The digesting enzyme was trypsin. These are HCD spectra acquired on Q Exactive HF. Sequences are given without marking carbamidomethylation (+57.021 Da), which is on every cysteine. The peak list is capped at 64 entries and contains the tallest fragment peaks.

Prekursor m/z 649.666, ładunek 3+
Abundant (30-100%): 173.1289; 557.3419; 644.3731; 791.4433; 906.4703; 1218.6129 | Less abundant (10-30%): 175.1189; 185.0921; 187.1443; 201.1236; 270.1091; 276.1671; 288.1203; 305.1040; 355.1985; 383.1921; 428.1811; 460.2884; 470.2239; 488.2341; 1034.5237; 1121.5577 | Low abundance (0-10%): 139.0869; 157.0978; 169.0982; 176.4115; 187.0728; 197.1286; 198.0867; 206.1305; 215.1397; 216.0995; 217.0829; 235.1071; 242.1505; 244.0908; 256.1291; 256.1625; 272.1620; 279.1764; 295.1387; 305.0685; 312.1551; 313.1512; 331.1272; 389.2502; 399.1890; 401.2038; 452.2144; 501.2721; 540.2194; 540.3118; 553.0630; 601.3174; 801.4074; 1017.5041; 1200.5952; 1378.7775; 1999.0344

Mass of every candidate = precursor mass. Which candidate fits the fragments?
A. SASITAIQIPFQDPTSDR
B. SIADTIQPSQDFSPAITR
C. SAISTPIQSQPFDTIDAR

B
b and y ions matched to peaks: 2 for A, 16 for B and 2 for C.

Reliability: very high, 99%
Ion assignments:
  157.0978 internal-PS-CO
  169.0982 internal-PA
  173.1289 a2
  175.1189 y1
  185.0921 internal-PS
  187.0728 internal-AD
  187.1443 internal-TI-CO
  197.1286 internal-TI-H2O
  198.0867 internal-SQ-H2O
  201.1236 b2
  215.1397 internal-TI
  216.0995 internal-SQ
  217.0829 internal-DT
  235.1071 internal-FS
  242.1505 internal-IQ
  244.0908 internal-QD
  256.1291 internal-SPA
  270.1091 internal-ADT-H2O
  272.1620 b3
  276.1671 y2
  279.1764 y5 2+
  288.1203 internal-ADT
  295.1387 internal-QPS-H2O
  313.1512 internal-QPS
  331.1272 internal-SQD
  389.2502 y3
  401.2038 internal-IADT
  428.1811 internal-PSQD
  460.2884 y4
  470.2239 b5-H2O
  488.2341 b5
  540.3118 y5-NH3
  557.3419 y5
  601.3174 b6
  644.3731 y6
  791.4433 y7
  906.4703 y8
  1017.5041 y9-NH3
  1034.5237 y9
  1121.5577 y10
  1200.5952 y11-H2O
  1218.6129 y11